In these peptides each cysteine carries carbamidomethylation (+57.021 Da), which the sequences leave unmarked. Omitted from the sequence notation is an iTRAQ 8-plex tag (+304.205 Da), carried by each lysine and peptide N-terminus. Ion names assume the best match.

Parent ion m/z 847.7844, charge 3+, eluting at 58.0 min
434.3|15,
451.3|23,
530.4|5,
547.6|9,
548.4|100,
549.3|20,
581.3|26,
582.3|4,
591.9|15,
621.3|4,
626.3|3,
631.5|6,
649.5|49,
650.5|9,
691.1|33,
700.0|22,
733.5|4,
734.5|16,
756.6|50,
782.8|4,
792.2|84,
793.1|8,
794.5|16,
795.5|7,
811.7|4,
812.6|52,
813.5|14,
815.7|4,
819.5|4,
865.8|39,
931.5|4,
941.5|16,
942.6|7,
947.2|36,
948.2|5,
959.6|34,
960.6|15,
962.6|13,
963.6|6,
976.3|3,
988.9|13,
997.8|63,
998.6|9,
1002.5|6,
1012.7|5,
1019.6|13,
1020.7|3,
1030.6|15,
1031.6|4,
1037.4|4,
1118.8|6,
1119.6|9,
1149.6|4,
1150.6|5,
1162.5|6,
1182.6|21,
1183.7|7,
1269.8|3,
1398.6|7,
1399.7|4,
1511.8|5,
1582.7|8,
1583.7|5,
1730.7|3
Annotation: {"434.3": "b1", "451.3": "y1", "530.4": "y2-H2O", "548.4": "y2", "549.3": "y2 iso1", "581.3": "b2", "582.3": "b2 iso1", "591.9": "b8²⁺", "626.3": "b9-H2O²⁺", "631.5": "y3-H2O", "649.5": "y3", "650.5": "y3 iso1", "691.1": "b10-H2O²⁺", "700.0": "b10²⁺", "756.6": "b11²⁺", "792.2": "b12²⁺", "794.5": "y4-H2O", "812.6": "y4", "813.5": "y4 iso1", "865.8": "b13²⁺", "941.5": "y5-H2O", "947.2": "b14²⁺", "959.6": "y5", "960.6": "y5 iso1", "962.6": "b6", "963.6": "b6 iso1", "997.8": "b15²⁺", "1002.5": "b7-NH3", "1012.7": "y6-H2O", "1019.6": "b7", "1020.7": "b7 iso1", "1030.6": "y6", "1031.6": "y6 iso1", "1182.6": "b8", "1183.7": "b8 iso1", "1269.8": "b9", "1398.6": "b10", "1399.7": "b10 iso1", "1511.8": "b11", "1582.7": "b12", "1583.7": "b12 iso1"}
Peptide matches:
1. EFPGNLGYSELAFYTPK, 0.99
PTMs: only the fixed ones
Calculated monoisotopic mass: 2540.3412 Da
Source protein: Vacuolar protein sorting-associated protein 18 homolog (Vps18, F7F0E9)
Residues the ladder does not order: P3-L6

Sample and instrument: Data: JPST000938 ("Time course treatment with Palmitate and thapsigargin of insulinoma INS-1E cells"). The sample comes from Rattus rattus. The sample: material: INS-1E insulinoma cells; strain: INS-1E. The enzyme used for digestion was trypsin. Measured on LTQ Orbitrap Velos (CID). Fragments were measured at unit resolution, so match them within 0.5 m/z.